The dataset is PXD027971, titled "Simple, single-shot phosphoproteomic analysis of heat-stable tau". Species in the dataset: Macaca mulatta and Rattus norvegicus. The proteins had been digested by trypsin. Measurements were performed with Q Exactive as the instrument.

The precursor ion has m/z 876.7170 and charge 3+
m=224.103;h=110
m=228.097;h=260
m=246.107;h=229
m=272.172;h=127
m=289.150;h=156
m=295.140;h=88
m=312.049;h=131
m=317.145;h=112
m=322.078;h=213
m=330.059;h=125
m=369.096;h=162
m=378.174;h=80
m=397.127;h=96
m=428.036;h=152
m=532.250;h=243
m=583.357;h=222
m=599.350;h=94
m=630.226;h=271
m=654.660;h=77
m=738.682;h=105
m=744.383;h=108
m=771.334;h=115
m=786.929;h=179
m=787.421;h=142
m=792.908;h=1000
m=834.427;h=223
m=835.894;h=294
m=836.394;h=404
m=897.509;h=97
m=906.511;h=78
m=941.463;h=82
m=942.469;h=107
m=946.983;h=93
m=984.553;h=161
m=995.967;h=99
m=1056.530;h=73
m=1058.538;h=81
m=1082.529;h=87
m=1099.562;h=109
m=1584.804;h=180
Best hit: TSGAPGS[Phospho]PQT[Phospho]PPGPHDSGGSLPLTPR
Reliability: high
Matched intensity: 51%
Interpreted peaks:
| m/z | ion |
|---|---|
| 792.908 | y16++ |
| 228.097 | b3-H2O |
| 246.107 | b3 |
| 834.427 | y17-H3PO4++ |
| 583.357 | y5 |
| 322.078 | internal-PGS[Phospho] |
| 1584.804 | y16 |
| 984.553 | y10 |
| 289.150 | a4 |
| 272.172 | y2 |
| 317.145 | b4 |
| 1099.562 | y11 |
| 744.383 | y15++ |
| 995.967 | y19++ |
| 897.509 | y9 |
| 946.983 | y19-H3PO4++ |
| 1082.529 | y11-NH3 |